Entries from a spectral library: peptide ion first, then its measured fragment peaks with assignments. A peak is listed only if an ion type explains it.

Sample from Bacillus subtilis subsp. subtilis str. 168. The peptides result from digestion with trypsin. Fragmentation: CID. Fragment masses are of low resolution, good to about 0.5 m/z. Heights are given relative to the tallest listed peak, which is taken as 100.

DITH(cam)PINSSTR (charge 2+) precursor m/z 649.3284
774.46 100.0% "y7"
775.48 23.3% "y7 isotope"
640.22 22.4% "parent-H2O^2+"
524.26 19.4% "b4"
535.38 18.6% "y9^2+"
484.71 10.1% "y8^2+"
496.28 9.1% "a4"
475.90 9.0% "y8-H2O^2+"
968.58 7.1% "y8"
506.25 7.0% "b4-H2O"
591.79 5.9% "y10^2+"
564.28 4.1% "y5"
677.56 3.5% "y6"
525.24 3.3% "b4 isotope"
734.49 3.2% "b6"
1069.70 2.8% "y9"
969.60 2.7% "y8 isotope"
450.31 2.3% "y4"
507.31 1.9% "b4-H2O isotope"
848.42 1.8% "b7"
P(correct): 0.90